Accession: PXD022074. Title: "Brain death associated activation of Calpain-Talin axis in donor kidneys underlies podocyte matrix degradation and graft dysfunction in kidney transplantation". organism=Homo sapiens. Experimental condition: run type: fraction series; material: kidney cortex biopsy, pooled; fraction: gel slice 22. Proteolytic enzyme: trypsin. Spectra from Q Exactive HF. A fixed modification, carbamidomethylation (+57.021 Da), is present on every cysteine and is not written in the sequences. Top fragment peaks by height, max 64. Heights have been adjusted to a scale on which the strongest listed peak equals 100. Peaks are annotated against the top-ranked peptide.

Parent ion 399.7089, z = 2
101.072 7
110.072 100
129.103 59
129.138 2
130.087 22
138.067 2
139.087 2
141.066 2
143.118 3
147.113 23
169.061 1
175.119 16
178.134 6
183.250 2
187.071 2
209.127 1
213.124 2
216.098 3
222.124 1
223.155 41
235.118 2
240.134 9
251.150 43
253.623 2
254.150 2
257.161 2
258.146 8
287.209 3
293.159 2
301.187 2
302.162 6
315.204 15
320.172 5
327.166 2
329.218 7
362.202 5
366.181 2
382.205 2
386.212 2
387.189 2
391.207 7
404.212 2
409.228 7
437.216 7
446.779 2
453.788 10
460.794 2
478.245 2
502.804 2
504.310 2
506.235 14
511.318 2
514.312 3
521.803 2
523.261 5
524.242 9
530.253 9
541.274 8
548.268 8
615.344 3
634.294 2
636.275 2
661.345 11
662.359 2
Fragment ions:
101.07  immonium Q
110.07  immonium H
129.10  y1-H2O
130.09  y1-NH3
147.11  y1
169.06  int. S[+27.9949]A-H2O
187.07  int. S[+27.9949]A
216.10  int. SQ
223.16  a2
251.15  b2
253.62  b5-H2O(2+)
257.16  y2-H2O
258.15  y2-NH3
362.20  y3
366.18  b3
387.19  int. LS[+27.9949]AS
437.22  b4
506.24  b5-H2O
524.24  b5
530.25  y5-H2O
548.27  y5
634.29  b6-H2O
661.35  y6
Putative peptide: HLS[+27.9949]ASQK
Confidence in the match: fair, 65%
Not ruled out: HLSAS[+27.9949]QK, speculative, 20%; anything else, speculative, 15%
Too few site-determining ions to place the modification firmly.
Species: Homo sapiens
Neutral mass: 797.403 Da